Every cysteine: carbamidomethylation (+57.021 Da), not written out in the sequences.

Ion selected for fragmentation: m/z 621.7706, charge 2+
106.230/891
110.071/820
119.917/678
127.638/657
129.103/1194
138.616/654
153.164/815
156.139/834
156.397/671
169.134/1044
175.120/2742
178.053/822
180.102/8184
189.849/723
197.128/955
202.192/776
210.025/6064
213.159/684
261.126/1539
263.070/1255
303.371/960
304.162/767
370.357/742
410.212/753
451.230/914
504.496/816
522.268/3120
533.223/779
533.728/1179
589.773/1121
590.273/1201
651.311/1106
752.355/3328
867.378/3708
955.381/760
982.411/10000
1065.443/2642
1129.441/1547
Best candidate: IM[Oxidation]DDTEAFER
Assignment confidence: confident, 99%
PTMs: oxidation on M2; Precursor error: +2.6 ppm; Matched intensity: 53%; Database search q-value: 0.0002; Observed mass: 1241.527 Da
Fragment ions:
y1	175.12
b2-CH4SO	197.13
b2	261.13
internal-M[Oxidation]D	263.07
y2	304.16
y3	451.23
y4	522.27
p-CH4SO++	589.77
p-CH4SO++ isotope	590.27
y5	651.31
y6	752.36
y7	867.38
y8	982.41
y9-CH4SO	1065.44
y9	1129.44

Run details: Cleaved with trypsin. Mass spectrometer Q Exactive, fragmentation HCD.